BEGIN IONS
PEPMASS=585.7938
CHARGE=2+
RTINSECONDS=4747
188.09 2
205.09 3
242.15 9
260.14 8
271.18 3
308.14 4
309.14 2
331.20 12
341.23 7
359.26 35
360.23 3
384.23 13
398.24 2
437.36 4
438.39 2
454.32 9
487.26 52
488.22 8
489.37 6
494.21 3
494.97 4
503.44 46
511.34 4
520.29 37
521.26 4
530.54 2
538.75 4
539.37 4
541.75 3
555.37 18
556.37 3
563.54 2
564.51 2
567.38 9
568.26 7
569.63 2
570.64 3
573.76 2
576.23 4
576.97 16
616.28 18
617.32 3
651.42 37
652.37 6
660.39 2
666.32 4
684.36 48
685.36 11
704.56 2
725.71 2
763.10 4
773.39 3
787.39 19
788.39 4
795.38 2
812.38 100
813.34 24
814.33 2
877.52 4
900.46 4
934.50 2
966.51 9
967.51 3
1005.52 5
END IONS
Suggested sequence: TSAVPVEPGQW
P(correct): 99%
Matched intensity: 58% | Backbone bonds with an ion: 5 of 10 | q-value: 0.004 | Protein: Agrin (AGRN, O00468) | Neutral mass: 1169.573 Da
Fragment assignments: {"y7": 812.38, "y4": 487.26, "b7": 684.36, "b4": 359.26, "y7 13C": 813.34, "y5": 616.28, "b6": 555.37, "precursor-H2O^2+": 576.97, "a4": 331.20, "b7 13C": 685.36, "b10": 966.51, "b3-H2O": 242.15, "y4 13C": 488.22, "b3": 260.14, "b4-H2O": 341.23, "b7-H2O": 666.32, "b4 13C": 360.23, "y5 13C": 617.32, "b6 13C": 556.37, "b10 13C": 967.51, "y1": 205.09, "y7-NH3": 795.38}

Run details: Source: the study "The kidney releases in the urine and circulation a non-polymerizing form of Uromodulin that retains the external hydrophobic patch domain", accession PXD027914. Source organism: Homo sapiens. Sample conditions: method: Orbitrap Fusion Lumos, chymotrypsin digest, CID. Digestion of the proteins employed chymotrypsin. Spectra were acquired by CID fragmentation. Fragment m/z values are accurate only to about 0.5.